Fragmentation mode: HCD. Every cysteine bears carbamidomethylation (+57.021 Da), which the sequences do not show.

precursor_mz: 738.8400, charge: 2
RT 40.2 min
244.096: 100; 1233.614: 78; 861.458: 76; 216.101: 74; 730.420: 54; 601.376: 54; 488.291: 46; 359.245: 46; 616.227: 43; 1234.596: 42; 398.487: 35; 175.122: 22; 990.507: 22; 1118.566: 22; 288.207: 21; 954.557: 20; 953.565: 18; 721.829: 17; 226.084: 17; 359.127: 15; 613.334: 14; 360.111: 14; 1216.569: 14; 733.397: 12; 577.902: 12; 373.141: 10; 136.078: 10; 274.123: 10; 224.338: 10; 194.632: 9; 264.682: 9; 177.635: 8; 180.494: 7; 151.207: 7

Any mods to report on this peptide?
No, nothing to report.

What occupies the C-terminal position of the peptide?
Residue: arginine (R).

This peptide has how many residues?
Its length is 12 residues.

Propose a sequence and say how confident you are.
NEDQEMELEALR
How sure: 99%

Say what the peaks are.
[(175.122, "y1"), (288.207, "y2"), (359.245, "y3"), (488.291, "y4"), (601.376, "y5"), (730.420, "y6"), (861.458, "y7"), (990.507, "y8"), (1118.566, "y9"), (244.096, "b2"), (359.127, "b3"), (616.227, "b5"), (1216.569, "y10-NH3"), (226.084, "b2-H2O"), (216.101, "a2"), (373.141, "internal EDQ")]

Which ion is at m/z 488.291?
The identity of the m/z 488.291 peak is y4: the last 4 residues (EALR), charge 1+.

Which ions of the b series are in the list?
b2, b3 and b5.

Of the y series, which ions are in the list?
y1, y2, y3, y4, y5, y6, y7, y8 and y9.

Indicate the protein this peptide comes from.
RWD domain-containing protein 4 (RWDD4, Q6NW29), residues 4 to 15.